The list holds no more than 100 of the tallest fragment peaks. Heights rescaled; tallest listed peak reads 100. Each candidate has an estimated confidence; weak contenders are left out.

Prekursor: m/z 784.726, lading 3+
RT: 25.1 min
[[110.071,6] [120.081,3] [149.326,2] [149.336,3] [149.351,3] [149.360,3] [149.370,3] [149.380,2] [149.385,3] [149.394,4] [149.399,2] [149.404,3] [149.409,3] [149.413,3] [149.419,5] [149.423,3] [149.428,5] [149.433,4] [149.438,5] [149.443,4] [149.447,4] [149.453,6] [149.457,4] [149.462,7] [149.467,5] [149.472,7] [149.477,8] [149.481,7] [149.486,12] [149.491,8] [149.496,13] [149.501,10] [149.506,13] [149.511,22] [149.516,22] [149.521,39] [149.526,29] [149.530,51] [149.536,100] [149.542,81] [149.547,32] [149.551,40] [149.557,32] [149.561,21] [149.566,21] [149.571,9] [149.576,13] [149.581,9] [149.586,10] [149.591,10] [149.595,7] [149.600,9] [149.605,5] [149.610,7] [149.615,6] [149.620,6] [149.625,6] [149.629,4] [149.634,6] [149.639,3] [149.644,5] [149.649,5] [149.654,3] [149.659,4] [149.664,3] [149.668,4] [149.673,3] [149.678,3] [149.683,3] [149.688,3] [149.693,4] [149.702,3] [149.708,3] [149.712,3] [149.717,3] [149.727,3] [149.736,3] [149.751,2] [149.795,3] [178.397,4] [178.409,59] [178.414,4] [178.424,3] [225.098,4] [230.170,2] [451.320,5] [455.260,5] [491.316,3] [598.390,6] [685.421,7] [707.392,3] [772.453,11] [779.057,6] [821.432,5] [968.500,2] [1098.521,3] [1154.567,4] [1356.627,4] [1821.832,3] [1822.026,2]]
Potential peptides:
#1 (tmtpro)-SVSEGGFADSDSHSSFK(tmtpro)	fairly confident, 90%
PTMs: a TMTpro tag on the N-terminus and a TMTpro tag on K17; Theoretical neutral mass: 2351.1527 Da; Share of listed intensity explained: 7%; Bond coverage: 11 of 16; Protein match: Histone-lysine N-methyltransferase SETDB1 (SETDB1, Q15047); Position in protein: 989-1005; Organism: Homo sapiens; Neutral mass: 2351.156 Da; Specificity: one end was not made by the enzyme
Identified fragments: 451.320 y1+; 598.390 y2+; 685.421 y3+; 772.453 y4+; 455.260 y5++; 491.316 b2+; 707.392 b4+; 821.432 b6+; 968.500 b7+; 1154.567 b9+; 1356.627 b11+; 779.057 precursor-NH3+++; 110.071 imm. H; 120.081 imm. F

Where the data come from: This one is from Homo sapiens. The proteins underwent trypsin digestion. Instrument: Orbitrap Fusion Lumos; fragmentation: HCD.